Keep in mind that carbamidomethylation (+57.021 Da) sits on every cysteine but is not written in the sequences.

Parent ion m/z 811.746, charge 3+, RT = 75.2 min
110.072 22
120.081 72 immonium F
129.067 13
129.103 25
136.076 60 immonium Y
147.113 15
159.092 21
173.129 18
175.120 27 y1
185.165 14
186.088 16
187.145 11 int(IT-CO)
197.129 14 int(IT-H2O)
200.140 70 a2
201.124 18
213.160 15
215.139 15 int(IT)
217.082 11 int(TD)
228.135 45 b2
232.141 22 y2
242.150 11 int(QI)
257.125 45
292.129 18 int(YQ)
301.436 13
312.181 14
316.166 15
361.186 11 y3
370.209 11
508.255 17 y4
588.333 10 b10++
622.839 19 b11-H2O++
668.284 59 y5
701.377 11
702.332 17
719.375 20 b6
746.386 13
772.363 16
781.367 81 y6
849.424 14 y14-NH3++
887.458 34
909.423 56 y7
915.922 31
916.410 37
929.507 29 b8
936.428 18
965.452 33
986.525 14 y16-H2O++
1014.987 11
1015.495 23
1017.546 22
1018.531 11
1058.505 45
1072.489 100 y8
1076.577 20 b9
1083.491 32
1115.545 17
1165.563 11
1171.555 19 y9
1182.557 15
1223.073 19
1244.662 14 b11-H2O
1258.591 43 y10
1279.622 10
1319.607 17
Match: NITDKFPLFVSVYQICFEGR (very high)
Mods: only the fixed ones
Molecular formula: C113H169N27O31S
Monoisotopic mass: 2432.2199 Da
Share of listed intensity explained: 56%
Backbone bonds with an ion: 14 of 19
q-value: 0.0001
Source protein: Glycerol-3-phosphate dehydrogenase [NAD(+)] (gpd1c, Q7T3H5)
Organism: Danio rerio
Measured neutral mass: 2432.216 Da
Likely interfering peptide: AGQLTSELDTLSVVTADHSHVFSFGGYSYR (4+), giving 129.067 (b2); 257.125 (b3); 370.209 (b4); 936.428 (y8); 1083.491 (y9); 1182.557 (y10)

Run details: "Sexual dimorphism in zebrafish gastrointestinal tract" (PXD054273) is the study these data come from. Source organism: Danio rerio. The sample: material: gastrointestinal tract. Digest: trypsin. The mass spectrometer used was Q Exactive HF, with HCD as the fragmentation method.